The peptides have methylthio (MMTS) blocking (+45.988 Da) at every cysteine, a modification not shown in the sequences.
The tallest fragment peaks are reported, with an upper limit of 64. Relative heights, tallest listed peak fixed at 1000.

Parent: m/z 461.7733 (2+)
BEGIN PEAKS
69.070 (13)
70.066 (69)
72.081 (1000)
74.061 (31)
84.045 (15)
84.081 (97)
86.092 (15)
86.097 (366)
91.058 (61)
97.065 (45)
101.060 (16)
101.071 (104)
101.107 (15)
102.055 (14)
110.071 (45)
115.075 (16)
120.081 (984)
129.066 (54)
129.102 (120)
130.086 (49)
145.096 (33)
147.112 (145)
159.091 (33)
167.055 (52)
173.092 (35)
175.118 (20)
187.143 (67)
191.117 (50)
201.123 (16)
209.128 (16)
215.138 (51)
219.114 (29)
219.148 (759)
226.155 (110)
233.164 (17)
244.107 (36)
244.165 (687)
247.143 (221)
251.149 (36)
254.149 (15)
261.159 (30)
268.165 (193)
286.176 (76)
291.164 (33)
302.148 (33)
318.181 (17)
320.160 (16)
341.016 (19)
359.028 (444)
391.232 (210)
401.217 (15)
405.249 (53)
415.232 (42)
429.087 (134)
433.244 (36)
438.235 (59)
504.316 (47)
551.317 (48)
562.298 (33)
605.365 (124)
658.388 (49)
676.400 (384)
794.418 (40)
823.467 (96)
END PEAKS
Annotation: 70.066 (Imm-P), 72.081 (Imm-V), 74.061 (Imm-T), 84.081 (Imm-K-NH3), 86.097 (Imm-L/I), 101.107 (Imm-K), 120.081 (Imm-F), 129.102 (y_1-H2O), 130.086 (y_1-NH3), 145.096 (AT-CO internal), 147.112 (y_1), 173.092 (AT internal), 187.143 (TI-CO internal), 191.117 (FA-CO internal), 215.138 (TI internal), 219.114 (FA internal), 219.148 (a_2), 226.155 (y_2-H2O), 233.164 (IF-CO internal), 244.165 (y_2), 247.143 (b_2), 261.159 (IF internal), 268.165 (ATI-H2O internal), 286.176 (ATI internal), 302.148 (FAT-H2O internal), 318.181 (b_3), 320.160 (FAT internal), 391.232 (y_3), 401.217 (b_4-H2O), 433.244 (FATI internal), 504.316 (y_4), 605.365 (y_5), 658.388 (y_6-H2O), 676.400 (y_6), 823.467 (y_7)
Assignment: VFATIFPK (99%)
Modified residues: none; Formula: C47H71N9O10; Precursor error: -0.4 ppm; Intensity explained: 80%; Cleavages seen: 7 of 7; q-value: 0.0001; Measured neutral mass: 921.532 Da; Residues the ladder does not order: none

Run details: The sample was taken from Saccharomyces cerevisiae. Sample conditions: material: whole cell lysate, affinity pulldown eluate; medium: YPD; time: mid-exponential phase. Peptides were produced with trypsin as the protease. Acquisition instrument: Q Exactive.